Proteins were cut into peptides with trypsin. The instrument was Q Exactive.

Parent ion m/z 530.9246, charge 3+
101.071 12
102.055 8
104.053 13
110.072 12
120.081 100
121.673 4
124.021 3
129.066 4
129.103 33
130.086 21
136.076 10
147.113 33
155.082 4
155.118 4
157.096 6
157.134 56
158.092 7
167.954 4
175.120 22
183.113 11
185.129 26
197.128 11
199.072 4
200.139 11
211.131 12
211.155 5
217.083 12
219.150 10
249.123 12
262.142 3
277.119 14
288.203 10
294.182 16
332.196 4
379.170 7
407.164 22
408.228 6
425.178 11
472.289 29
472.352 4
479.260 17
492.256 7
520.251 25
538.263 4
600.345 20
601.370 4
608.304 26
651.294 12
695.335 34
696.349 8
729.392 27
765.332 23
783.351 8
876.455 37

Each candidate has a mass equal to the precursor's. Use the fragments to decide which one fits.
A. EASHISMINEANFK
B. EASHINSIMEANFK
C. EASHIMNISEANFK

The answer is C. Compare the matched b and y ions: 7 for A, 7 for B and 9 for C.

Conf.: confident
Fragment matches:
147.11 → y1
294.18 → y2
408.23 → y3
479.26 → y4
608.30 → y5
695.34 → y6
425.18 → b4
538.26 → b5
783.35 → b7
129.10 → y1-H2O
130.09 → y1-NH3
407.16 → b4-H2O
520.25 → b5-H2O
651.29 → b6-H2O
765.33 → b7-H2O
102.06 → a1
199.07 → int SE-H2O
217.08 → int SE
104.05 → imm(M)
110.07 → imm(H)
120.08 → imm(F)